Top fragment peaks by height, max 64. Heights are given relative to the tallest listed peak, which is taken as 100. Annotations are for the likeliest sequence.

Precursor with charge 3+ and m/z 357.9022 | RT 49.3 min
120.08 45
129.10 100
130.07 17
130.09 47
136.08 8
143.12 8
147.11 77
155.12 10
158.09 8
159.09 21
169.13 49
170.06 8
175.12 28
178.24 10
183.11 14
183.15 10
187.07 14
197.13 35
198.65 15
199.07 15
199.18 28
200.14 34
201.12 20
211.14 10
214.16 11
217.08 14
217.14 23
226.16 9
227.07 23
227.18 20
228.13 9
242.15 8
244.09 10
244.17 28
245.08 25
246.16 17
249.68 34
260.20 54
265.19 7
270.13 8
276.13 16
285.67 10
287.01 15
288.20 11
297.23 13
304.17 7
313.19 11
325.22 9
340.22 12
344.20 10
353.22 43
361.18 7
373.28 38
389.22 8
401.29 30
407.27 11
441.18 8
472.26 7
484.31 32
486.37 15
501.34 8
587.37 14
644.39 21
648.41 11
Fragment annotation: 147.11 = y1 +K; 260.20 = y2 +L; 373.28 = y3 +L; 501.34 = y4 +Q; 648.41 = y5 +F; 325.22 = b3 +VKP; 129.10 = y1-H2O; 130.09 = y1-NH3; 484.31 = y4-NH3; 211.14 = b2-NH3; 407.27 = b4-NH3; 297.23 = a3; 344.20 = internal PVF; 389.22 = internal FQL; 472.26 = internal PVFQ; 120.08 = Imm-F
Likeliest peptide: VKPVFQLLK
ID confidence: 0.99
Next best: none found
Formula: C53H90N12O11 | Precursor error: -0.4 ppm | Bond coverage: 6 of 8

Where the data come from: Organism(s): Moorella thermoacetica ATCC 39073. Sample conditions: strain: ATCC 39073. Digestion was done with trypsin. Mass spectrometer: Orbitrap Fusion Lumos. Fragmentation method: HCD.